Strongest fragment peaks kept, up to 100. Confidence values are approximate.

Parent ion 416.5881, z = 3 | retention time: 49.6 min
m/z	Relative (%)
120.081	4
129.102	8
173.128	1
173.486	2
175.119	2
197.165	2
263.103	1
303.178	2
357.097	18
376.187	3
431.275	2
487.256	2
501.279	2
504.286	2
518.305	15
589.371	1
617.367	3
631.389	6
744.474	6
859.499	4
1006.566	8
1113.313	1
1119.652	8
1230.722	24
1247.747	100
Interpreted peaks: 175.119 [y1 +R]; 303.178 [y2 +Q]; 431.275 [y3 +K]; 518.305 [y4 +S]; 631.389 [y5 +I]; 744.474 [y6 +I]; 859.499 [y7 +D]; 1006.566 [y8 +F]; 1119.652 [y9 +I]; 504.286 [b4]; 617.367 [b5 +I]; 501.279 [y4-NH3]; 487.256 [b4-NH3]; 589.371 [a5]; 1247.747 [parent]; 376.187 [internal IFD]; 120.081 [Imm-F]
Possible identities: {"KIFDIISKQR": 0.99}
Modifications: none
Calculated monoisotopic mass: 1246.7398 Da
Cleavages seen: 9 of 9
From protein: Vacuolar protein sorting-associated protein 41 homolog (VPS41, P49754)
Position in protein: 193-202
Species: Homo sapiens

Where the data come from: The material is from Homo sapiens. Recorded for this sample: run type: fraction series; strain: SK-N-MC expressing HLA-A*02:01; material: cells; health: Ewing sarcoma; treatment: untreated; extract: HLA class I peptides (bb7.2 immunoprecipitation); fraction: 10. No protease digestion was performed before the peptides were measured. Instrument of acquisition: Orbitrap Fusion.